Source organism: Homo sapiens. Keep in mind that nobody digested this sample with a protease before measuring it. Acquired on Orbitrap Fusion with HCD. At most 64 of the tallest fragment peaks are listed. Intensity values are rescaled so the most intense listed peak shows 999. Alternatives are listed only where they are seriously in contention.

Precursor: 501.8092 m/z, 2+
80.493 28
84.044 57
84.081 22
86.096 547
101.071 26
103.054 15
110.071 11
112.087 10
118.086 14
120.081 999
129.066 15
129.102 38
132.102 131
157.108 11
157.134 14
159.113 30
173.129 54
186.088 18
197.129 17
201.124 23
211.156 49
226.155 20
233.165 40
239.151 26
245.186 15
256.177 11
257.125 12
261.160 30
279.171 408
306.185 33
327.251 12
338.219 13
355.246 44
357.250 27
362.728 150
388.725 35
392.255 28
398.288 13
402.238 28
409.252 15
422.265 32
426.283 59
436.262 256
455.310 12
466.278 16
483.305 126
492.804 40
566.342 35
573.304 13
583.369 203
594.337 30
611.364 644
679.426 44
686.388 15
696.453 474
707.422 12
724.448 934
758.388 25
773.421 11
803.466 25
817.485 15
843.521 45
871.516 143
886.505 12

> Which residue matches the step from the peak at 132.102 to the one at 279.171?
A difference of 147.069 is observed; it matches phenylalanine (F), residue mass 147.068.

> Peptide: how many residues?
It contains 9 residues.

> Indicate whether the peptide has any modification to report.
Nope.

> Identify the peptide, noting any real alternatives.
RVVAGQIFL
Confidence: near certain

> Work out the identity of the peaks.
84.044  imm Q-NH3
86.096  imm L/I
101.071  imm Q
112.087  imm R-NH3
120.081  imm F
129.066  internal AG
132.102  y(1)
186.088  internal GQ
239.151  b(2)-NH3
256.177  b(2)
257.125  internal AGQ
261.160  y(2)-H2O
279.171  y(2)
306.185  b(6)++
327.251  a(3)
338.219  b(3)-NH3
355.246  b(3)
362.728  b(7)++
392.255  y(3)
398.288  a(4)
409.252  b(4)-NH3
426.283  b(4)
436.262  b(8)++
455.310  a(5)
466.278  b(5)-NH3
483.305  b(5)
492.804  parent-H2O++
583.369  a(6)
594.337  b(6)-NH3
611.364  b(6)
696.453  a(7)
707.422  b(7)-NH3
724.448  b(7)
843.521  a(8)
871.516  b(8)

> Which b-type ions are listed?
b2, b3, b4, b5, b6, b7 and b8.

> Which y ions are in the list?
y1, y2 and y3.